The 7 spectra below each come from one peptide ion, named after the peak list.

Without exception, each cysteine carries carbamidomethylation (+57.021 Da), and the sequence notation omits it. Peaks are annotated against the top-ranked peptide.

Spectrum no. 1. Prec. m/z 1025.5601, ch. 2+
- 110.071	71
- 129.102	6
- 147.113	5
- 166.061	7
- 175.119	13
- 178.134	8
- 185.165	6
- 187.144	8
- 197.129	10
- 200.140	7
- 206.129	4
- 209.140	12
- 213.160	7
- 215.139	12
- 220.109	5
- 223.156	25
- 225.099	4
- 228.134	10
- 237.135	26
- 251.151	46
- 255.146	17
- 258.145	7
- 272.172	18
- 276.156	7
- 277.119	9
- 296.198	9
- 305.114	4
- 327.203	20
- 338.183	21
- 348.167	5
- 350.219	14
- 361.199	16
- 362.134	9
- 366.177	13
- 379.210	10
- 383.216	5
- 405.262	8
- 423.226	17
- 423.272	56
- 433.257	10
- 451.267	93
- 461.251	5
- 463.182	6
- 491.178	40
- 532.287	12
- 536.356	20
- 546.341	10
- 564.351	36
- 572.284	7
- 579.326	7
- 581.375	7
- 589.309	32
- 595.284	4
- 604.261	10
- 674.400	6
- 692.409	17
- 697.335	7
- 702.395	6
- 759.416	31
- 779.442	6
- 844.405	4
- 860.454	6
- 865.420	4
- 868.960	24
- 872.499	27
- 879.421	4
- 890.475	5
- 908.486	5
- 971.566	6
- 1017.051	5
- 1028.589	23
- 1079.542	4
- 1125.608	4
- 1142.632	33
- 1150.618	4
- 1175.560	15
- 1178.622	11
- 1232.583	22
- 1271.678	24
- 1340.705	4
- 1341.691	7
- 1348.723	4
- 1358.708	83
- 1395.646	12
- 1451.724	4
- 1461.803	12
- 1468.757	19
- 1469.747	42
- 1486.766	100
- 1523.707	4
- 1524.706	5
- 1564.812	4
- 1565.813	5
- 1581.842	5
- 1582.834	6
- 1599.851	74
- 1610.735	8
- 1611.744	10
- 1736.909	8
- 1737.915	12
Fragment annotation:
175.12: y1
272.17: y2
532.29: y4
589.31: y5
702.40: y6
759.42: y7
872.50: y8
971.57: y9
1028.59: y10
1142.63: y11
1271.68: y12
1358.71: y13
1486.77: y14
1599.85: y15
1736.91: y16
868.96: y16²⁺
215.14: b2
451.27: b4
564.35: b5
692.41: b6
779.44: b7
908.49: b8
1079.54: b10
1178.62: b11
1348.72: b13
1461.80: b14
255.15: y2-NH3
572.28: y5-NH3
1125.61: y11-NH3
1340.71: y13-H2O
1341.69: y13-NH3
1468.76: y14-H2O
1469.75: y14-NH3
1581.84: y15-H2O
1582.83: y15-NH3
197.13: b2-H2O
296.20: b3-H2O
433.26: b4-H2O
546.34: b5-H2O
674.40: b6-H2O
890.48: b8-H2O
187.14: a2
423.27: a4
536.36: a5
1150.62: a11
1017.05: prec-NH3²⁺
185.17: int VL-CO
209.14: int VH-CO
213.16: int VL
223.16: int HL-CO
228.13: int GLG
237.14: int VH
251.15: int HL
327.20: int GVLG
338.18: int TVH
350.22: int VHL
379.21: int HLQ
110.07: imm H
1737.92: y16+i
Ranked matches:
#1 ITVHLQSENGVLGLGPYPR 0.99

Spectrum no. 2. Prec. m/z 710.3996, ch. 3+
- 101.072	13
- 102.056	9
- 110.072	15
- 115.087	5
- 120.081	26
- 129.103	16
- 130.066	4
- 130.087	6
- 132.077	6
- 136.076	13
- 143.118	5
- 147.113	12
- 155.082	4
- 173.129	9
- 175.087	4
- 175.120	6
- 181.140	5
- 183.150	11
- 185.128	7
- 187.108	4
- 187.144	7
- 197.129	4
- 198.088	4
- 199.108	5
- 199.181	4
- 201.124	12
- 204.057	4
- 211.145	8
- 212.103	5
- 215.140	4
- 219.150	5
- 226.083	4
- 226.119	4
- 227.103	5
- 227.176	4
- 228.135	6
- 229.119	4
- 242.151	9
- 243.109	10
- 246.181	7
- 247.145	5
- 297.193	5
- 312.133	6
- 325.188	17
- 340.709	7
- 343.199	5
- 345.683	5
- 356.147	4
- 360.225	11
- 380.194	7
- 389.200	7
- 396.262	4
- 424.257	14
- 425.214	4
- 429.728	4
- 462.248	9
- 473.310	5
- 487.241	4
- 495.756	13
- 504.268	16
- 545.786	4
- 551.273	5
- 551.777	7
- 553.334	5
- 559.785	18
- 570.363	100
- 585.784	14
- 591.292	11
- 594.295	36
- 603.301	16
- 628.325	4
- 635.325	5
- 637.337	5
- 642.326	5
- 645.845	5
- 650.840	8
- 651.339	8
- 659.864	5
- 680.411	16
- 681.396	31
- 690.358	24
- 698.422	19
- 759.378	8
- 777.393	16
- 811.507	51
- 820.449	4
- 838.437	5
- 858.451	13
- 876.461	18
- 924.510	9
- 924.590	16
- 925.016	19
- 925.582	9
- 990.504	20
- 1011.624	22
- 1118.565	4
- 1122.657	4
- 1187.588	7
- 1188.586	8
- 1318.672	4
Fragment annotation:
147.11: y1
246.18: y2
360.23: y3
473.31: y4
570.36: y5
698.42: y6
811.51: y7
924.59: y8
1011.62: y9
155.08: b2
212.10: b3
325.19: b4
462.25: b5
591.29: b6
690.36: b7
345.68: b7²⁺
777.39: b8
389.20: b8²⁺
876.46: b9
990.50: b10
495.76: b10²⁺
1118.57: b11
559.79: b11²⁺
603.30: b12²⁺
1318.67: b13
129.10: y1-H2O
130.09: y1-NH3
343.20: y3-NH3
553.33: y5-NH3
681.40: y6-NH3
1122.66: y10-NH3
759.38: b8-H2O
380.19: b8-H2O²⁺
858.45: b9-H2O
429.73: b9-H2O²⁺
487.24: b10-NH3²⁺
551.27: b11-NH3²⁺
1187.59: b12-H2O
594.30: b12-H2O²⁺
650.84: b13-H2O²⁺
297.19: a4
173.13: int SL-CO
183.15: int PL-CO
187.11: int VS
199.18: int LL-CO
201.12: int SL
211.15: int PL
226.12: int QP
227.18: int LL
228.14: int LN
229.12: int EV
242.15: int LQ
243.11: int NQ
424.26: int PLNV
101.07: imm Q
102.06: imm E
110.07: imm H
551.78: b11-NH3²⁺+i
651.34: b13-H2O²⁺+i
1188.59: b12-H2O+i
Ranked matches:
#1 PGGIHEVSVNQSLLQPLNVK 0.99

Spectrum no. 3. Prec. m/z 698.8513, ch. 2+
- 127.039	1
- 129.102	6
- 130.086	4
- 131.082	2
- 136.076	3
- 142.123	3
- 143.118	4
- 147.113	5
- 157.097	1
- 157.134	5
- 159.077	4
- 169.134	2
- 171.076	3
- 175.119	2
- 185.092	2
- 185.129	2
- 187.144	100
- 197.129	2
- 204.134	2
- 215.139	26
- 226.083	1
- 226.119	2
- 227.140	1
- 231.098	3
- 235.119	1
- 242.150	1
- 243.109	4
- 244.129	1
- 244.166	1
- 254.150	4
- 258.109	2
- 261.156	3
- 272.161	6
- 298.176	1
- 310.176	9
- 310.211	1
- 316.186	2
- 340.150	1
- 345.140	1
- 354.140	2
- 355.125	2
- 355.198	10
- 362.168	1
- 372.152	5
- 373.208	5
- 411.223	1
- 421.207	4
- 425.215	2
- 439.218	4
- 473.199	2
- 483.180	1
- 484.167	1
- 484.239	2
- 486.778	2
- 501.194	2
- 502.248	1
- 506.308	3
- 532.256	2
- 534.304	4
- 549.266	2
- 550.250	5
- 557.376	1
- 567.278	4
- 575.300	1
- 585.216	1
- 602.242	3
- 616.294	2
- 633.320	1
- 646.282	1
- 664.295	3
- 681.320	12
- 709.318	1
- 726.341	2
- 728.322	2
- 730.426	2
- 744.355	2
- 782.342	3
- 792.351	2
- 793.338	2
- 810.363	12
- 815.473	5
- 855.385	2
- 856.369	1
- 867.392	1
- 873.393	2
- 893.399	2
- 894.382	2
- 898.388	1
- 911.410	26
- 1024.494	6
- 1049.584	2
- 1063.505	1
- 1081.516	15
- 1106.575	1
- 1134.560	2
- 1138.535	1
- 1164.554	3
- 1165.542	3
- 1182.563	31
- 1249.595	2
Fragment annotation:
147.11: y1
310.18: y2
439.22: y3
567.28: y4
681.32: y5
810.36: y6
911.41: y7
1024.49: y8
1081.52: y9
1182.56: y10
215.14: b2
316.19: b3
373.21: b4
129.10: y1-H2O
130.09: y1-NH3
421.21: y3-H2O
549.27: y4-H2O
550.25: y4-NH3
664.30: y5-NH3
792.35: y6-H2O
793.34: y6-NH3
893.40: y7-H2O
894.38: y7-NH3
1063.51: y9-H2O
532.26: y9-H2O²⁺
1164.55: y10-H2O
1165.54: y10-NH3
197.13: b2-H2O
298.18: b3-H2O
355.20: b4-H2O
187.14: a2
131.08: int TG-CO
159.08: int TG
231.10: int TE
243.11: int NQ
254.15: int ITG-H2O
258.11: int QE
272.16: int ITG
345.14: int TEN
354.14: int ENQ-H2O
372.15: int ENQ
473.20: int TENQ
501.19: int ENQE
136.08: imm Y
Ranked matches:
#1 TITGLTENQEYK 0.99

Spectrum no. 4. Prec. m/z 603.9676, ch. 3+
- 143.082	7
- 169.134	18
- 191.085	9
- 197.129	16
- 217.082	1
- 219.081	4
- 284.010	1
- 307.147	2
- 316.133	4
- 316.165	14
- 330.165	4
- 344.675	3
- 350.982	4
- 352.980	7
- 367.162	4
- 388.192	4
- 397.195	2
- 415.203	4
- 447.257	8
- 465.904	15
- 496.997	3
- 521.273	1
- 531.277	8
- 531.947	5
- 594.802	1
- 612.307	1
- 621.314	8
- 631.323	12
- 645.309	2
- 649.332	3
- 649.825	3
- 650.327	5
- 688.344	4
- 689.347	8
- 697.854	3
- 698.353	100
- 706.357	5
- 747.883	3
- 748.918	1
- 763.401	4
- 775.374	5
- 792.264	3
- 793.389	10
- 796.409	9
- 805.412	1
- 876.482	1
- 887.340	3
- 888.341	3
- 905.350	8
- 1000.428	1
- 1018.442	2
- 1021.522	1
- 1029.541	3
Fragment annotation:
645.31: y5
1029.54: y9
621.31: y11²⁺
649.83: y12²⁺
698.35: y13²⁺
747.88: y14²⁺
796.41: y15²⁺
531.28: y15³⁺
219.08: b2
316.13: b3
415.20: b4
612.31: y11-H2O²⁺
689.35: y13-H2O²⁺
397.20: b4-H2O
191.09: a2
169.13: int PV-CO
197.13: int PV
367.16: int PGPN[Deamidated]
Ranked matches:
#1 SMPVPGPN[Deamidated]GTILMETHK 0.90

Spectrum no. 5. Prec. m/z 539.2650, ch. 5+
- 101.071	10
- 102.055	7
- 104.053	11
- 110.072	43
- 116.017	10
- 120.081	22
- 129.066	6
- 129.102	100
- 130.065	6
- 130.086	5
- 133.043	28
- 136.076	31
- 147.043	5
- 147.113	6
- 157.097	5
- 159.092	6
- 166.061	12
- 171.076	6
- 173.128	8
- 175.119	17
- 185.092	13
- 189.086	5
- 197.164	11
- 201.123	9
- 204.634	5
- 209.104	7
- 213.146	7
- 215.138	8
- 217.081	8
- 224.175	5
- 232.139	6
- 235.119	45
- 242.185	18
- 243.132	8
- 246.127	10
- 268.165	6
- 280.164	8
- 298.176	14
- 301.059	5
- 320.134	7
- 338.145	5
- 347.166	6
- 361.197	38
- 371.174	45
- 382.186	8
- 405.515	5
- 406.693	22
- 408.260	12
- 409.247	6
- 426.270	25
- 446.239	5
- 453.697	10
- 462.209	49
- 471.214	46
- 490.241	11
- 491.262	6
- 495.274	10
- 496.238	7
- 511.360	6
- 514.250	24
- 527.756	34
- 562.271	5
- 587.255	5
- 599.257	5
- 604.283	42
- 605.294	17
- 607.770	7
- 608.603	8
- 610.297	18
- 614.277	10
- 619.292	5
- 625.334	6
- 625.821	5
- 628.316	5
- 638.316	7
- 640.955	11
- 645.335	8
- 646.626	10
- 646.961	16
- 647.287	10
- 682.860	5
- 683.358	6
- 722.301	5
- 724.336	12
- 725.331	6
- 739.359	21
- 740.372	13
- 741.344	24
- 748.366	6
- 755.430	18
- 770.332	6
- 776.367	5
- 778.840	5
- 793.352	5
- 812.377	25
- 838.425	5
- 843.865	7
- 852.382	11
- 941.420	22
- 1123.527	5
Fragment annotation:
175.12: y1
361.20: y2
490.24: y3
604.28: y4
741.34: y5
371.17: y5²⁺
812.38: y6
406.69: y6²⁺
941.42: y7
471.21: y7²⁺
527.76: y8²⁺
607.77: y9²⁺
405.52: y9³⁺
722.30: y11²⁺
778.84: y12²⁺
852.38: y13²⁺
614.28: y14³⁺
646.63: y15³⁺
242.19: b2
426.27: b4
755.43: b7
495.27: b9²⁺
682.86: b12²⁺
587.26: y4-NH3
462.21: y7-H2O²⁺
599.26: y9-NH3²⁺
770.33: y12-NH3²⁺
843.87: y13-NH3²⁺
224.18: b2-H2O
408.26: b4-H2O
409.25: b4-NH3
204.63: b4-H2O²⁺
157.10: int PS-CO
173.13: int SI-CO
185.09: int PS
189.09: int TD-CO
201.12: int SI
209.10: int AH
215.14: int IT
217.08: int TD
235.12: int PH
243.13: int IE
280.16: int IPS-H2O
298.18: int IPS
320.13: int EAH-H2O
338.15: int EAH
382.19: int PHF
514.25: int PSITD
610.30: int PHFID
724.34: int PHFIDN
102.06: imm E
110.07: imm H
120.08: imm F
133.04: imm C(cam)
159.09: imm W
646.96: y15³⁺+i
683.36: b12²⁺+i
Ranked matches:
#1 KIPSITDPHFIDNCIEAHNEWR 0.99

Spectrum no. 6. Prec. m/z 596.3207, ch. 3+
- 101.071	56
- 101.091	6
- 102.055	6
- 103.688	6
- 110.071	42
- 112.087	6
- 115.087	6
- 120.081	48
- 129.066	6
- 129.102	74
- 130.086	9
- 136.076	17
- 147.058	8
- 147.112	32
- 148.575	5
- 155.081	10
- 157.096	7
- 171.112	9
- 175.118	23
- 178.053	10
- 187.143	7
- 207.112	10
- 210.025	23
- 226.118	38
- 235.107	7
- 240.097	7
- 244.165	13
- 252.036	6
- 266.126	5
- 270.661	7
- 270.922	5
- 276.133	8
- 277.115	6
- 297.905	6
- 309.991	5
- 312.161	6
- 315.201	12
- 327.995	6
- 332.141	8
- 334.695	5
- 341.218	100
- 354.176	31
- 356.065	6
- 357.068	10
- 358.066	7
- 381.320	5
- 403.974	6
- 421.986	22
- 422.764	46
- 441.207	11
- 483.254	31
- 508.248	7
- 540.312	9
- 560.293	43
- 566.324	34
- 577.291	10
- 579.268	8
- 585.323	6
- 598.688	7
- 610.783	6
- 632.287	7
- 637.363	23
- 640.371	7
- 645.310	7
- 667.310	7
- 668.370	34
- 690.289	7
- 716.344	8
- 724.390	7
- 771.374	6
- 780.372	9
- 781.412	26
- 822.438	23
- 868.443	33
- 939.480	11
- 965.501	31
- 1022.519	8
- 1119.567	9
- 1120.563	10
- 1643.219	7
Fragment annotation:
147.11: y1
244.17: y2
341.22: y3
171.11: y3²⁺
566.32: y5
637.36: y6
724.39: y7
781.41: y8
868.44: y9
965.50: y10
483.25: y10²⁺
1022.52: y11
1119.57: y12
560.29: y12²⁺
315.20: b3
540.31: b5
270.66: b5²⁺
668.37: b6
334.70: b6²⁺
822.44: b8
129.10: y1-H2O
130.09: y1-NH3
771.37: y16-H2O²⁺
640.37: a6
354.18: int PQQ
441.21: int SPQQ
508.25: int PQQPG
101.07: imm Q
1120.56: y12+i
Ranked matches:
#1 KVSPQQPGPSGSAPQPPK 0.99

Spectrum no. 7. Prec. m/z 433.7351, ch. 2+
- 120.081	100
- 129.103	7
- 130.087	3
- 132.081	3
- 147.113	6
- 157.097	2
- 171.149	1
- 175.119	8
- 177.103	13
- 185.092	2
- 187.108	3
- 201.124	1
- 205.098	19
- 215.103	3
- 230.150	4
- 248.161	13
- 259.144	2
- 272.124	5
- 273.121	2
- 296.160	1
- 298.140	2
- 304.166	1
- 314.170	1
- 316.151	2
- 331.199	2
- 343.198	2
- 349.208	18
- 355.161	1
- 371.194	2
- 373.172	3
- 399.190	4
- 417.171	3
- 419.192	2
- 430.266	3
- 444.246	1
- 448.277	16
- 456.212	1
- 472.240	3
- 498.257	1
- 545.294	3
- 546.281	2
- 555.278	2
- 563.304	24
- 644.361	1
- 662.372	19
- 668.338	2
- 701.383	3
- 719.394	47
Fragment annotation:
147.11: y1
248.16: y2
349.21: y3
448.28: y4
563.30: y5
662.37: y6
719.39: y7
205.10: b2
304.17: b3
419.19: b4
129.10: y1-H2O
130.09: y1-NH3
230.15: y2-H2O
331.20: y3-H2O
430.27: y4-H2O
545.29: y5-H2O
546.28: y5-NH3
644.36: y6-H2O
701.38: y7-H2O
177.10: a2
157.10: int GV
187.11: int VD-CO
201.12: int VT
215.10: int VD
272.12: int GVD
298.14: int DVT-H2O
314.17: int VDV
316.15: int DVT
371.19: int GVDV
120.08: imm F
Ranked matches:
#1 FGVDVTTK 0.99

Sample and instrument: The sample was obtained from Homo sapiens. The fragmentation method was HCD.